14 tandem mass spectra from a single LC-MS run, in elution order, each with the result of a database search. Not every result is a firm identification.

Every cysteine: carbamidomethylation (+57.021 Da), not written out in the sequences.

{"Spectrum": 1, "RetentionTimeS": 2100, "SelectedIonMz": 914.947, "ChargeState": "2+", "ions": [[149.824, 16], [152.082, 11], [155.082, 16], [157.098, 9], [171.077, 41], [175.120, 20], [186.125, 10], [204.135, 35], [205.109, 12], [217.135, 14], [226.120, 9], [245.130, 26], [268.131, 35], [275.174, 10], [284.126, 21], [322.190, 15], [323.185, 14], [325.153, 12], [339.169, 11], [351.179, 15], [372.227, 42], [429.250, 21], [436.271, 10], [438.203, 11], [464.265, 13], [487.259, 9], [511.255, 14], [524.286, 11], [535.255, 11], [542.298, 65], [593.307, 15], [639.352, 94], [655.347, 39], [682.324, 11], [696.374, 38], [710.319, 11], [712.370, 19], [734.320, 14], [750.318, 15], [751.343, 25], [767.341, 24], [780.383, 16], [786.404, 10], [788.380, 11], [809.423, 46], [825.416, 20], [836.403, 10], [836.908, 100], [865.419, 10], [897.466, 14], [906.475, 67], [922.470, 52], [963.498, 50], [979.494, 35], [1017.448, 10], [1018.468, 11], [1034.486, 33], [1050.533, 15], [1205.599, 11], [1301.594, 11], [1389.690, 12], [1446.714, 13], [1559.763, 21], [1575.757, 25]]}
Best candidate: VGP[Oxidation]P[Oxidation]GPSGNAGPP[Oxidation]GPP[Oxidation]GPAGK, 60%; VGP[Oxidation]P[Oxidation]GPSGNAGPPGP[Oxidation]P[Oxidation]GPAGK, 10%
Same sequence; the site is what is uncertain.
Neutral mass: 1827.879 Da
Assignments (best match): 204.135: y2; 275.174: y3; 372.227: y4; 429.250: y5; 542.298: y6; 639.352: y7; 696.374: y8; 809.423: y9; 906.475: y10; 963.498: y11; 1205.599: y14; 1389.690: y16; 1446.714: y17; 1559.763: y18; 780.383: y18^2; 836.908: y19^2; 865.419: y20^2; 157.098: b2; 186.125: y2-H2O; 155.082: GP internal; 171.077: GP[Oxidation] internal; 226.120: AGP internal; 268.131: P[Oxidation]GP internal; 284.126: GP[Oxidation]P[Oxidation] internal; 325.153: GPP[Oxidation]G internal; 339.169: AGPP[Oxidation] internal; 438.203: P[Oxidation]GPP[Oxidation]G internal; 535.255: PP[Oxidation]GPP[Oxidation]G internal

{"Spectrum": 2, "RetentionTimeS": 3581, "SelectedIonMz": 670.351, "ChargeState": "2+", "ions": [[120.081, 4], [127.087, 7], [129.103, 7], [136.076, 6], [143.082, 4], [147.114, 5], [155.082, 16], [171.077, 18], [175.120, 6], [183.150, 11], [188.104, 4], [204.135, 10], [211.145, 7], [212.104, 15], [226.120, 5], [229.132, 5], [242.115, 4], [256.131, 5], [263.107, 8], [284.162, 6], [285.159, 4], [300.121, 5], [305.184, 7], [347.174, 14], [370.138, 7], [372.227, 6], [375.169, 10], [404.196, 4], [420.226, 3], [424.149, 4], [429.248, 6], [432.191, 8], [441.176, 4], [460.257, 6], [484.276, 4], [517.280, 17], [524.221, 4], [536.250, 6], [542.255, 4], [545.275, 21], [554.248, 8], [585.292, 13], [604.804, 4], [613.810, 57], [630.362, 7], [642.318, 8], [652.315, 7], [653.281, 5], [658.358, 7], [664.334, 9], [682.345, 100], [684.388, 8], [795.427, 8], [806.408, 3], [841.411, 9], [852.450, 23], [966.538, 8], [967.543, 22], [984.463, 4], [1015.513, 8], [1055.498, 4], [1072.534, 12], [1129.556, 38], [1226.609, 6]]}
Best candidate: LPGGYGLP[Oxidation]YTTGK, 40%
Neutral mass: 1338.687 Da
Assignments: 147.114: y1; 204.135: y2; 305.184: y3; 682.345: y6; 795.427: y7; 852.450: y8; 1015.513: y9; 1072.534: y10; 1129.556: y11; 1226.609: y12; 613.810: y12^2; 211.145: b2; 545.275: b6; 658.358: b7; 129.103: y1-H2O; 664.334: y6-H2O; 604.804: y12-H2O^2; 183.150: a2; 517.280: a6; 630.362: a7; 127.087: PG-CO internal; 155.082: PG internal; 212.104: PGG internal; 284.162: GLP[Oxidation] internal; 375.169: PGGY internal; 432.191: PGGYG internal; 136.076: immonium Y

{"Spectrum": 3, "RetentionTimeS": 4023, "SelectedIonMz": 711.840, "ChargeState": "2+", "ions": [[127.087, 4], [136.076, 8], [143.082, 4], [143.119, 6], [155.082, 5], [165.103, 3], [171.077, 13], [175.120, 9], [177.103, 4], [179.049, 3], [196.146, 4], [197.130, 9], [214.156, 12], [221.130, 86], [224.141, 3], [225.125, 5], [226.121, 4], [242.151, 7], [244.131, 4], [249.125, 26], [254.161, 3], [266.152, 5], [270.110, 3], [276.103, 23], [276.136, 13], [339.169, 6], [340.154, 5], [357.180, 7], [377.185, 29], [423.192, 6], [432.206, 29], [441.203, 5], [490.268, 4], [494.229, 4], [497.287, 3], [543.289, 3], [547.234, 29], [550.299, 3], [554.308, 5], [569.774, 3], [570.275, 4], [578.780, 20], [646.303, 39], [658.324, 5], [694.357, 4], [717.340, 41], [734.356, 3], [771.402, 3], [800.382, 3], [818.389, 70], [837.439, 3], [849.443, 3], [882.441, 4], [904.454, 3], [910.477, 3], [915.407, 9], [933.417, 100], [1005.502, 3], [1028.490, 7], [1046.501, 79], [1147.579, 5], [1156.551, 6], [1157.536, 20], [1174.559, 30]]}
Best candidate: TFQLDTAVDRPC, 99%
Mods: only the fixed ones; Matched intensity: 80%; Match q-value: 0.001; Protein's organism: Homo sapiens; Neutral mass: 1421.665 Da; Order not shown by the fragments: T1-F2
Assignments: 179.049: y1; 276.103: y2; 432.206: y3; 547.234: y4; 646.303: y5; 717.340: y6; 818.389: y7; 933.417: y8; 1046.501: y9; 1174.559: y10; 249.125: b2; 377.185: b3; 490.268: b4; 1147.579: b10; 800.382: y7-H2O; 915.407: y8-H2O; 1028.490: y9-H2O; 1156.551: y10-H2O; 1157.536: y10-NH3; 578.780: y10-H2O^2; 221.130: a2; 214.156: QL-CO internal; 242.151: QL internal; 254.161: RP internal; 276.136: FQ internal; 357.180: QLD internal

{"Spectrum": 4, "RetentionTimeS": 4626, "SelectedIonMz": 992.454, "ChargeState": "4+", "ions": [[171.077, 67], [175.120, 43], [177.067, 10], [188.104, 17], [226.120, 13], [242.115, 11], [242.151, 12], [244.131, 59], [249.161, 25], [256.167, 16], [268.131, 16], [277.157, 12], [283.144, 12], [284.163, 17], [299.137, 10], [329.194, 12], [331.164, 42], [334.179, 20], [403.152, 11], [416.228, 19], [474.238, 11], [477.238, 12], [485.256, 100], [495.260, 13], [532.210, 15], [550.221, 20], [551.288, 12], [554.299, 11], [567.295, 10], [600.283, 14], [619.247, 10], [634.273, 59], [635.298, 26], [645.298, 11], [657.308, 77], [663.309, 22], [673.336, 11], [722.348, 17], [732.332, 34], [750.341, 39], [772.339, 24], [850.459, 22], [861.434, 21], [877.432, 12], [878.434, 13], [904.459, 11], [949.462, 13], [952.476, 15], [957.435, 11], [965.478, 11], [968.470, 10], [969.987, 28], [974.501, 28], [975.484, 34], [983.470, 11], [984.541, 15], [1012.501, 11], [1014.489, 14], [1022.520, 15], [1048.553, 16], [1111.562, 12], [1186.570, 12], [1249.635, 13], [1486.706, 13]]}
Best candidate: LYGITTALSQCPQGHN[Deamidated]YCSVNNGGCTHLCLATPGSR isolated at M+1, 65%; LYGITTALSQCPQ[Deamidated]GHNYCSVNNGGCTHLCLATPGSR isolated at M+1, 15%
Protein's organism: Homo sapiens; Neutral mass: 3965.787 Da (M+1 peak)
Assignments (best match): 175.120: y1; 416.228: y4; 861.434: y8; 974.501: y9; 1111.562: y10; 477.238: y13^3; 1486.706: y14; 277.157: b2; 334.179: b3; 1048.553: b10; 249.161: a2

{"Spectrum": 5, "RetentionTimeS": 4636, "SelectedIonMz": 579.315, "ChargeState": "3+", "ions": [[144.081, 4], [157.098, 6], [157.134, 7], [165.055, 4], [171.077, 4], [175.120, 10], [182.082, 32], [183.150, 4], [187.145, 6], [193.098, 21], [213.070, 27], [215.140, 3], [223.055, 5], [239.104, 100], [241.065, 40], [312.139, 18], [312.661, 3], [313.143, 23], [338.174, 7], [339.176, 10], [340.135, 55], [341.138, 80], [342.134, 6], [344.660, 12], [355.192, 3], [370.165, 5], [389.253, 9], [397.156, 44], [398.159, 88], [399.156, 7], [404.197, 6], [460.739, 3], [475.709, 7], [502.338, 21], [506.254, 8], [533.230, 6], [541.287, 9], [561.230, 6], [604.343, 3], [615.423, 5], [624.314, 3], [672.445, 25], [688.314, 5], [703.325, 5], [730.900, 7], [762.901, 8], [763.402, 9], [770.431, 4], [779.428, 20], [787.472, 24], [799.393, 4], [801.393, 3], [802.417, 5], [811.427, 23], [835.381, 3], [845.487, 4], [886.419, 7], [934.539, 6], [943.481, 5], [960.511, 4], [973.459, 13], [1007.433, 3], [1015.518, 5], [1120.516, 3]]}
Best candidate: LPTRAM[Oxidation]DFN[Deamidated]GILTIR isolated at M+1, 65%
Neutral mass: 1734.923 Da (M+1 peak)
Assignments: 175.120: y1; 389.253: y3; 502.338: y4; 615.423: y5; 672.445: y6; 787.472: y7; 934.539: y8; 762.901: y13^2; 811.427: y14^2; 541.287: y14^3; 801.393: b7; 1120.516: b10; 730.900: y13-CH4SO^2; 779.428: y14-CH4SO^2; 802.417: y14-H2O^2; 183.150: a2; 763.402: y13^2 isotope

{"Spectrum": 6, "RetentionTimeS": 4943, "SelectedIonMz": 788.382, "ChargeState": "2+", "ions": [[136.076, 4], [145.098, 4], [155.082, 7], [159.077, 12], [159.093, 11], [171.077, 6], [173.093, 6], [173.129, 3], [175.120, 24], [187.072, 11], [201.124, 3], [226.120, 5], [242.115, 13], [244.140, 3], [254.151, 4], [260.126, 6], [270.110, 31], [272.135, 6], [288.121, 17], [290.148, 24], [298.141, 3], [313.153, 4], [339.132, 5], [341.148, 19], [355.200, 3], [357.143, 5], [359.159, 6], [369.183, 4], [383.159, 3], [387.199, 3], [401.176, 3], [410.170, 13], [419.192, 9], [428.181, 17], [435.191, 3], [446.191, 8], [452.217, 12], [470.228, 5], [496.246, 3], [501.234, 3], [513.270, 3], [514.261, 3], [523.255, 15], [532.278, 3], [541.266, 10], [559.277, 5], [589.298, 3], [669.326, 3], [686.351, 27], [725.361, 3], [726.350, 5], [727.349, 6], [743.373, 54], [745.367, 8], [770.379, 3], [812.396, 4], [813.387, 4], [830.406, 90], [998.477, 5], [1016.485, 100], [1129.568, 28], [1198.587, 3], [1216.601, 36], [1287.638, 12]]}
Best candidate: N[Deamidated]ATASLWSGPGLEDR isolated at M+1, 90%
Mods: deamidation on N1; Matched intensity: 84%; Protein's organism: Homo sapiens; Neutral mass: 1574.749 Da (M+1 peak); Order not shown by the fragments: N1-A2
Assignments: 175.120: y1; 290.148: y2; 419.192: y3; 532.278: y4; 589.298: y5; 686.351: y6; 743.373: y7; 830.406: y8; 1016.485: y9; 1129.568: y10; 1216.601: y11; 1287.638: y12; 187.072: b2; 288.121: b3; 359.159: b4; 446.191: b5; 559.277: b6; 272.135: y2-H2O; 401.176: y3-H2O; 514.261: y4-H2O; 669.326: y6-NH3; 725.361: y7-H2O; 726.350: y7-NH3; 812.396: y8-H2O; 998.477: y9-H2O; 1198.587: y11-H2O; 270.110: b3-H2O; 341.148: b4-H2O; 428.181: b5-H2O; 541.266: b6-H2O; 727.349: b7-H2O; 159.077: a2; 260.126: a3; 145.098: AT-CO internal; 155.082: GP internal; 173.093: AT internal; 173.129: SL-CO internal; 201.124: SL internal; 242.115: SGP internal; 159.093: immonium W

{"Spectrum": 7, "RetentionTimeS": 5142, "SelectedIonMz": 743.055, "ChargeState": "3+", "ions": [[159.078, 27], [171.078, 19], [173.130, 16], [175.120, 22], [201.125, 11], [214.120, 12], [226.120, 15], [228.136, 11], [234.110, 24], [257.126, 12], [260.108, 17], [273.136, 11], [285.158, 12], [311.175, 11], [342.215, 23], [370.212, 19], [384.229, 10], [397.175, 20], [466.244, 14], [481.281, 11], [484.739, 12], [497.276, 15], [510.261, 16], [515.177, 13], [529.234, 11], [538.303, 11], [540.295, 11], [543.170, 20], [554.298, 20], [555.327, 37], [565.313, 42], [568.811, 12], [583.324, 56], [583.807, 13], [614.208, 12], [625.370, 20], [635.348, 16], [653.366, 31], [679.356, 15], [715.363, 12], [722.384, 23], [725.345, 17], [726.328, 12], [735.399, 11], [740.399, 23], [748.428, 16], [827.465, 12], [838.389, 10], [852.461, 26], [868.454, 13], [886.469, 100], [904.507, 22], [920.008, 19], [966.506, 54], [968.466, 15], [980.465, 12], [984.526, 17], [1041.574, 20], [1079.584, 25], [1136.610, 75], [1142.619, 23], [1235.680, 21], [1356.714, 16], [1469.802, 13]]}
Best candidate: VCEGQALLDVTHSELTVTVR, 90%
Mods: only the fixed ones; Matched intensity: 16%; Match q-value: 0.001; Protein's organism: Homo sapiens; Neutral mass: 2226.143 Da; Order not shown by the fragments: V1-C2, G4-Q5, A6-L7, D9-V10, S13-V19
Assignments: 175.120: y1; 904.507: y8; 1041.574: y9; 1142.619: y10; 1356.714: y12; 1469.802: y13; 735.399: y13^2; 827.465: y15^2; 920.008: y17^2; 984.526: y18^2; 260.108: b2; 968.466: b9-H2O

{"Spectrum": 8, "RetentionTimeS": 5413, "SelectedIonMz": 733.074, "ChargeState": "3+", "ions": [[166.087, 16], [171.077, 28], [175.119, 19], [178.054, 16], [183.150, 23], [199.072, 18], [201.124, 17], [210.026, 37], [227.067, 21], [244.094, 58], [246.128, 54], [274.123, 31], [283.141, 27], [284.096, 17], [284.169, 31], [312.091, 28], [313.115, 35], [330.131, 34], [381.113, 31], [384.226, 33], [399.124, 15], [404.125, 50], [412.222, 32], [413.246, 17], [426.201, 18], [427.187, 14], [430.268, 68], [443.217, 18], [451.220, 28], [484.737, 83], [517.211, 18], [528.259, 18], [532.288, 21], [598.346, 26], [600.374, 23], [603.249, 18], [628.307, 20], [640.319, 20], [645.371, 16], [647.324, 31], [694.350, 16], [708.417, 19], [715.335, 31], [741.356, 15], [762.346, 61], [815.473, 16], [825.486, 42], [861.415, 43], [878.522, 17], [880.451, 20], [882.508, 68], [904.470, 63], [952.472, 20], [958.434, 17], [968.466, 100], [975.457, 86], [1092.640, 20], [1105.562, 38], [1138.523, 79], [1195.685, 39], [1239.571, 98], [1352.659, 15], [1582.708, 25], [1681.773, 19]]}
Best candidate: GPSGIP[Oxidation]GLQGPAGPIGPQGLP[Oxidation]GLK, 35%
Neutral mass: 2196.200 Da
Assignments: 430.268: y4; 600.374: y6; 825.486: y8; 413.246: y8^2; 882.508: y9; 1092.640: y11; 412.222: b5; 880.451: b10; 1105.562: b13; 384.226: a5

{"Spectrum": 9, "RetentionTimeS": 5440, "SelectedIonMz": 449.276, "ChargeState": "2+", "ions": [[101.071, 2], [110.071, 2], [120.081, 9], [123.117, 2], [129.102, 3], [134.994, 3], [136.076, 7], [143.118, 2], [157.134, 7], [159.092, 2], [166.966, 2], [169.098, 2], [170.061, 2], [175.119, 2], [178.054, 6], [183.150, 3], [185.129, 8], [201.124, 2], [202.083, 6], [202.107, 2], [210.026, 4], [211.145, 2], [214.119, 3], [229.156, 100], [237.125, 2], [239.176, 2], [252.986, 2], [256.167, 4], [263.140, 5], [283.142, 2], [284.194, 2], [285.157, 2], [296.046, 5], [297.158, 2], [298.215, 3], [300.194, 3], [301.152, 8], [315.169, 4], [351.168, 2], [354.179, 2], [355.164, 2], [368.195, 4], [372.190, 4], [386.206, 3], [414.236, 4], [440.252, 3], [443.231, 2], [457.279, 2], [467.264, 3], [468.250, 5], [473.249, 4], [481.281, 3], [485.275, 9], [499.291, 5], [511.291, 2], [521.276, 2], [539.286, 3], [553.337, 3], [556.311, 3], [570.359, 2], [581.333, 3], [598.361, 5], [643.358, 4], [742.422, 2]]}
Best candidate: LALSNVAPL, 98%
Mods: none; Matched intensity: 58%; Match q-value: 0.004; Protein's organism: Homo sapiens; Neutral mass: 896.537 Da; Order not shown by the fragments: L1-A2, S4-N5, P8-L9
Assignments: 229.156: y2; 300.194: y3; 185.129: b2; 298.215: b3; 499.291: b5; 598.361: b6; 211.145: y2-H2O; 481.281: b5-H2O; 581.333: b6-NH3; 157.134: a2; 169.098: AP internal; 201.124: LS internal; 202.083: SN internal; 214.119: NV internal; 283.142: SNV-H2O internal; 285.157: NVA internal; 297.158: LSN-H2O internal; 301.152: SNV internal; 315.169: LSN internal; 372.190: SNVA internal; 386.206: ALSN internal; 414.236: LSNV internal

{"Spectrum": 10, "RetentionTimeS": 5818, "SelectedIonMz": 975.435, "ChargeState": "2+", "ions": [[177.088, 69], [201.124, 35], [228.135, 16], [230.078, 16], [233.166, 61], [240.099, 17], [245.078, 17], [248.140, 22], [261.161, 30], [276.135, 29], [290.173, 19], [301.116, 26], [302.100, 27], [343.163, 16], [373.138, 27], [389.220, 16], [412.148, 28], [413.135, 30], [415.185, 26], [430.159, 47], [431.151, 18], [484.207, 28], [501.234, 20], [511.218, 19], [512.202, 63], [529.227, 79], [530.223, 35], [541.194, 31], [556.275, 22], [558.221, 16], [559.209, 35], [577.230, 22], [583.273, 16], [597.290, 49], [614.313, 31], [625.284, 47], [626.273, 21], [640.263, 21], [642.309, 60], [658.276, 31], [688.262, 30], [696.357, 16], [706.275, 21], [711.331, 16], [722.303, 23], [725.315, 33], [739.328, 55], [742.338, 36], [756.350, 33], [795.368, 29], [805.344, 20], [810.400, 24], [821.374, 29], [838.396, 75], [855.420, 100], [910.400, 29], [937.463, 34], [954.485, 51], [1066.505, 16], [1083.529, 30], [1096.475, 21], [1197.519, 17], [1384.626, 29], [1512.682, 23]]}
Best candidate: LFTDFETWDSYSPQ[Deamidated]GR, 70%
Neutral mass: 1948.855 Da
Assignments: 795.368: y7; 910.400: y8; 1096.475: y9; 1197.519: y10; 261.161: b2; 233.166: a2

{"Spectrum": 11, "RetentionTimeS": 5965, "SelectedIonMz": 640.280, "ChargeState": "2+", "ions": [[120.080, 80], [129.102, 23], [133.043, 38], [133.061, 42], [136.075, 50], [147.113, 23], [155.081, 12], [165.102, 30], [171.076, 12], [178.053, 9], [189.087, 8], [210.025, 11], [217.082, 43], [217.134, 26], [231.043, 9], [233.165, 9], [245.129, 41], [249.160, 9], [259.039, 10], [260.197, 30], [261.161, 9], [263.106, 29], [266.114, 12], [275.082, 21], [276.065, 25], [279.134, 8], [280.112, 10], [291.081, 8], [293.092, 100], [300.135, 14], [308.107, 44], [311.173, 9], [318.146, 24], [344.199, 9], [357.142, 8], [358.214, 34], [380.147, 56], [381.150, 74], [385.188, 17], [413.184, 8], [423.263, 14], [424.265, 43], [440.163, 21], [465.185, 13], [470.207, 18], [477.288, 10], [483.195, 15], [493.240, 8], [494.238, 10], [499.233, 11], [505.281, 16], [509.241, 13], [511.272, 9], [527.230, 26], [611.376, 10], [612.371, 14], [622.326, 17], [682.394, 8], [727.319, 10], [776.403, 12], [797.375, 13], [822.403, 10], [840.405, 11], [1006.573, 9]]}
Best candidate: FSTM[Oxidation]PFLFCN, 99%
Mods: oxidation on M4; Matched intensity: 34%; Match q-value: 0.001; Protein's organism: Homo sapiens; Neutral mass: 1278.545 Da; Order not shown by the fragments: F1-M4, P5-F6
Assignments: 133.061: y1; 293.092: y2; 440.163: y3; 797.375: y6; 483.195: b4; 727.319: b6; 840.405: b7; 275.082: y2-H2O; 276.065: y2-NH3; 318.146: b3-H2O; 465.185: b4-H2O; 776.403: b7-CH4SO; 822.403: b7-H2O; 358.214: PFL internal; 120.080: immonium F; 133.043: immonium C(cam)

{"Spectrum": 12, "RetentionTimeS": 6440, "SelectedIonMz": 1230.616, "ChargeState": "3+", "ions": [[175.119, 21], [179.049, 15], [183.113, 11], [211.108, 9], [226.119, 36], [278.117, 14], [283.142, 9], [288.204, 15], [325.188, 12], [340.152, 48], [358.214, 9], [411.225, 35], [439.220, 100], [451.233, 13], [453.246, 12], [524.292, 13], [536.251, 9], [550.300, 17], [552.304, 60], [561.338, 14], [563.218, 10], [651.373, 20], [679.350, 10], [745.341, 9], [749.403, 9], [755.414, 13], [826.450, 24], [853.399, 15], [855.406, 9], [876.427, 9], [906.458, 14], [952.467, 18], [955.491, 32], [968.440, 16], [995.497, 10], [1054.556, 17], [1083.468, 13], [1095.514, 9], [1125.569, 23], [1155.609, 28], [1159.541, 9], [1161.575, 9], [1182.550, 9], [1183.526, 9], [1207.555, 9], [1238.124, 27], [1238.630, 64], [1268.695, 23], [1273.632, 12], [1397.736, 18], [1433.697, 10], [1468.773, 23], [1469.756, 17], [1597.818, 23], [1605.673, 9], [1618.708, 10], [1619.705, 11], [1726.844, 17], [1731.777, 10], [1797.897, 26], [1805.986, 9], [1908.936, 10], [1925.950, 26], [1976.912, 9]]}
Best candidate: Q[Deamidated]VEVIVDTGAMAPGAPQVQAEEAELTVEAGHTATLR, 98%
Mods: deamidation on Q1; Matched intensity: 66%; Protein's organism: Homo sapiens; Neutral mass: 3688.826 Da; Order not shown by the fragments: Q1-M11, P13-A15, P16-V18, G30-H31, T32-T34
Assignments: 175.119: y1; 288.204: y2; 561.338: y5; 755.414: y7; 826.450: y8; 955.491: y9; 1054.556: y10; 1155.609: y11; 1268.695: y12; 1397.736: y13; 1468.773: y14; 1597.818: y15; 1726.844: y16; 1797.897: y17; 1925.950: y18; 1125.569: y21^2; 1238.124: y24^2; 1273.632: y25^2; 1908.936: y18-NH3; 211.108: b2-H2O; 340.152: b3-H2O; 439.220: b4-H2O; 552.304: b5-H2O; 651.373: b6-H2O; 995.497: b10-H2O; 226.119: PQ internal; 325.188: PQV internal; 453.246: PQVQ internal; 550.300: PGAPQV internal; 1238.630: y24^2 isotope

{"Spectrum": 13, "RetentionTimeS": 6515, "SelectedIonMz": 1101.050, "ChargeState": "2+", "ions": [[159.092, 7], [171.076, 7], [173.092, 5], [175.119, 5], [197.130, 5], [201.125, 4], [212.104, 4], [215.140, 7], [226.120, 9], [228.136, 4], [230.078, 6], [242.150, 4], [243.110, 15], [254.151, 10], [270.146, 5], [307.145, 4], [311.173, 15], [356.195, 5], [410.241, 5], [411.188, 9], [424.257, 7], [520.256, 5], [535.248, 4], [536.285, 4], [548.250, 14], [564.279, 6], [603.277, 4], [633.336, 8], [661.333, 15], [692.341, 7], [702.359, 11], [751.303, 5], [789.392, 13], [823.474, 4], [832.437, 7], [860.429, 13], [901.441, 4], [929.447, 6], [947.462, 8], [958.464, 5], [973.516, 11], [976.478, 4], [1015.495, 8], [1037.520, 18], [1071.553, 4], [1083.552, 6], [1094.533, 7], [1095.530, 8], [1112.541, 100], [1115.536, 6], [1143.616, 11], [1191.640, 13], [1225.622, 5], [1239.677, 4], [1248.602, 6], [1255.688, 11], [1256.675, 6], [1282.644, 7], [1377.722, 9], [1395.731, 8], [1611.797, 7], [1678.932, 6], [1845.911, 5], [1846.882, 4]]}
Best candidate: GGQLSFTDLGLPPTDHLQASF, 90%
Mods: none; Matched intensity: 49%; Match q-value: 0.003; Protein's organism: Homo sapiens; Neutral mass: 2200.085 Da; Order not shown by the fragments: G1-Q3, S5-F6, T7-D8, P13-D15, H16-F21
Assignments: 702.359: y6; 1015.495: y9; 1112.541: y10; 1225.622: y11; 1282.644: y12; 1395.731: y13; 1611.797: y15; 1845.911: y17; 243.110: b3; 356.195: b4; 976.478: b10; 1094.533: y10-H2O; 1377.722: y13-H2O; 901.441: b9-H2O; 958.464: b10-H2O; 1071.553: b11-H2O; 201.125: LS internal; 242.150: QL internal; 411.188: PPTD internal; 548.250: PPTDH internal; 564.279: PTDHL internal; 661.333: PPTDHL internal; 692.341: PTDHLQ internal; 1095.530: y10-H2O isotope

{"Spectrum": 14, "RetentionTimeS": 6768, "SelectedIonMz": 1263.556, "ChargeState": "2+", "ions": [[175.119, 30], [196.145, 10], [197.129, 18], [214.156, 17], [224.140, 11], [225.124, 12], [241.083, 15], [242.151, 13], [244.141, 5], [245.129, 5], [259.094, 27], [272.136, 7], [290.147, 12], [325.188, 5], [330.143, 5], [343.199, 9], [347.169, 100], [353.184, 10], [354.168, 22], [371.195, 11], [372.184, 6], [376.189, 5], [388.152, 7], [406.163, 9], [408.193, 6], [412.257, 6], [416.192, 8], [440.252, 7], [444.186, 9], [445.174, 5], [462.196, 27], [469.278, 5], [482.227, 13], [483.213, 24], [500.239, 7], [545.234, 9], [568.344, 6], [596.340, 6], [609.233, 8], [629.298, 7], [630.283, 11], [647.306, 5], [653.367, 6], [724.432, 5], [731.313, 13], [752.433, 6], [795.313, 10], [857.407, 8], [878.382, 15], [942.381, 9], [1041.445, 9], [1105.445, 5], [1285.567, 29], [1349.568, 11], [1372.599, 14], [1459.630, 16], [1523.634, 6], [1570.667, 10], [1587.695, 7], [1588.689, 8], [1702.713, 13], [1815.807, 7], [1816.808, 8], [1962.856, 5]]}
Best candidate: QLEEFLN[Deamidated]QSSPFYFWM[Oxidation]N[Deamidated]GDR, 65%; QLEEFLNQ[Deamidated]SSPFYFWM[Oxidation]N[Deamidated]GDR, 25%
Same sequence; the site is what is uncertain.
Protein's organism: Homo sapiens; Neutral mass: 2525.097 Da
Assignments (best match): 175.119: y1; 290.147: y2; 347.169: y3; 462.196: y4; 609.233: y5; 795.313: y6; 942.381: y7; 1105.445: y8; 1349.568: y10; 1523.634: y12; 242.151: b2; 371.195: b3; 500.239: b4; 647.306: b5; 272.136: y2-H2O; 330.143: y3-NH3; 444.186: y4-H2O; 445.174: y4-NH3; 545.234: y5-CH4SO; 731.313: y6-CH4SO; 878.382: y7-CH4SO; 1041.445: y8-CH4SO; 1285.567: y10-CH4SO; 1372.599: y11-CH4SO; 1459.630: y12-CH4SO; 1587.695: y13-CH4SO; 1702.713: y14-CH4SO; 1815.807: y15-CH4SO; 224.140: b2-H2O; 225.124: b2-NH3; 353.184: b3-H2O; 354.168: b3-NH3; 482.227: b4-H2O; 483.213: b4-NH3; 629.298: b5-H2O; 630.283: b5-NH3; 857.407: b7-H2O; 214.156: a2; 343.199: a3; 241.083: EE-H2O internal; 245.129: PF internal; 259.094: EE internal; 376.189: FLN[Deamidated] internal; 388.152: EEF-H2O internal; 406.163: EEF internal; 408.193: PFY internal; 1588.689: y13-CH4SO isotope; 1816.808: y15-CH4SO isotope

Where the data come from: The sample was prepared from Homo sapiens. Experimental condition: material: decellularized lung tissue. The proteins were cleaved with trypsin. Tandem mass spectra were obtained on Orbitrap Fusion Lumos by means of HCD fragmentation.